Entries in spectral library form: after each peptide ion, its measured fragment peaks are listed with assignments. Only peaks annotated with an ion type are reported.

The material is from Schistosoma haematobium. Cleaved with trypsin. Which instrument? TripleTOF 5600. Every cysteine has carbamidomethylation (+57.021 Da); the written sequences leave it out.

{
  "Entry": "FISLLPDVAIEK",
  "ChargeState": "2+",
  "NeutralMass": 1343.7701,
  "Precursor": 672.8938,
  "ions": {"120.080": [24.25, "F immonium"],"173.127": [3.26, "int(IS-CO)"],"201.123": [5.91, "int(IS)"],"213.086": [10.06, "int(PD)"],"233.164": [56.81, "a2"],"258.144": [4.65, "y2-H2O"],"261.159": [24.21, "b2"],"276.155": [4.55, "y2"],"296.197": [5.15, "int(ISL-H2O)"],"312.155": [17.23, "int(PDV)"],"314.207": [8.46, "int(ISL)"],"330.181": [20.91, "b3-H2O"],"348.192": [16.62, "b3"],"383.192": [27.18, "int(PDVA)"],"389.239": [7.14, "y3"],"433.282": [4.64, "a4"],"443.265": [17.47, "b4-H2O"],"460.277": [8.75, "y4"],"461.276": [13.25, "b4"],"496.276": [12.50, "int(PDVAI)"],"546.367": [4.28, "a5"],"556.352": [3.37, "b5-H2O"],"559.345": [11.68, "y5"],"574.358": [4.38, "b5"],"625.319": [6.32, "int(PDVAIE)"],"771.426": [100.00, "y7"],"884.514": [27.16, "y8"],"997.599": [11.03, "y9"],"1084.629": [89.99, "y10"]}
}
Posterior probability: 0.99

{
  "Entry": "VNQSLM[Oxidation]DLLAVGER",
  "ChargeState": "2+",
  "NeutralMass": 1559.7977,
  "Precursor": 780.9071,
  "ions": {"101.071": [15.31, "Q immonium"],"175.118": [19.54, "y1"],"214.119": [24.83, "b2"],"216.098": [16.52, "int(QS)"],"243.109": [24.11, "int(NQ)"],"312.131": [13.92, "int(NQS-H2O)"],"325.155": [16.42, "b3-NH3"],"330.142": [12.87, "int(NQS)"],"342.175": [27.83, "b3"],"342.202": [11.39, "int(DLL)"],"344.156": [11.36, "y3-NH3"],"361.184": [100.00, "y3"],"460.250": [57.86, "y4"],"531.289": [92.19, "y5"],"644.371": [71.78, "y6"],"757.461": [69.04, "y7"],"872.487": [99.07, "y8"],"1019.527": [79.93, "y9"],"1068.608": [48.90, "y10-CH4SO"],"1132.609": [49.00, "y10"],"1155.641": [94.53, "y11-CH4SO"],"1219.642": [73.88, "y11"],"1283.699": [11.39, "y12-CH4SO"],"1329.686": [16.63, "y12-H2O"],"1347.707": [13.50, "y12"]}
}
Posterior probability: 0.99

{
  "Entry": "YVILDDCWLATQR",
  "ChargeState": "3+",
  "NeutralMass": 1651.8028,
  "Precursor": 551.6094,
  "ions": {"136.076": [8.92, "Y immonium"],"159.091": [22.20, "W immonium"],"175.119": [3.64, "y1"],"199.180": [3.12, "int(IL-CO)"],"227.176": [3.24, "int(IL)"],"235.143": [26.95, "a2"],"263.139": [24.26, "b2"],"286.153": [3.71, "y2-NH3"],"303.176": [5.29, "y2"],"376.222": [11.18, "b3"],"391.095": [3.78, "int(DDC)"],"404.228": [27.56, "y3"],"457.253": [7.18, "y4-H2O"],"458.239": [6.78, "y4-NH3"],"475.263": [100.00, "y4"],"489.299": [3.04, "b4"],"588.349": [69.00, "y5"],"604.336": [4.73, "b5"],"719.368": [3.23, "b6"],"774.431": [14.32, "y6"],"879.396": [16.82, "b7"],"934.457": [3.46, "y7"],"1049.486": [5.23, "y8"],"1065.486": [12.73, "b8"],"1164.518": [9.81, "y9"],"1390.690": [5.08, "y11"]}
}
Posterior probability: 0.99